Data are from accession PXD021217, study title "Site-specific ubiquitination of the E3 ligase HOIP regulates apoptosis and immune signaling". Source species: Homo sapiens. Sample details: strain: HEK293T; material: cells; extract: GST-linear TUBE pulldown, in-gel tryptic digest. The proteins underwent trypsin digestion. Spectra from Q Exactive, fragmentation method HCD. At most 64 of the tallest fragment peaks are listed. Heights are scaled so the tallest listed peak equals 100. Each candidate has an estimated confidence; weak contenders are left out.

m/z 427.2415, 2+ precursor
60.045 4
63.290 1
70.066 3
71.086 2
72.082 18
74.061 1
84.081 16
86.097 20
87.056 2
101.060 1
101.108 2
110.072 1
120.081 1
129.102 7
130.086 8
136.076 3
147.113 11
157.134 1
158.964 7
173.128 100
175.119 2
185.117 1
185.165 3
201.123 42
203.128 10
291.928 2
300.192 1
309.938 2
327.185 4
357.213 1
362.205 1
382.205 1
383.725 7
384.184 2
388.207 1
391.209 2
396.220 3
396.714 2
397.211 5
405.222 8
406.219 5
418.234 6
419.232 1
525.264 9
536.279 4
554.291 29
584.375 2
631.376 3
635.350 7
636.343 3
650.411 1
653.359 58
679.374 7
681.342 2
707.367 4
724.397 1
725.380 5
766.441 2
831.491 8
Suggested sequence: SIKEQVK with a sodium ion in place of a proton (+21.982 Da); the site is not settled
Estimated confidence: 0.90
From protein: Nesprin-1 (SYNE1, Q8NF91)
Residues: 1422-1428
Neutral mass: 852.468 Da
Ions assigned:
147.113  y1
525.264  y4
653.359  y5
327.185  y5 2+
766.441  y6
383.725  y6 2+
201.123  b2
707.367  b6
129.102  y1-H2O
130.086  y1-NH3
357.213  y3-NH3
635.350  y5-H2O
60.045  a1
173.128  a2
679.374  a6
418.234  parent-H2O 2+
72.082  immonium V
84.081  immonium K-NH3
86.097  immonium L/I
101.108  immonium K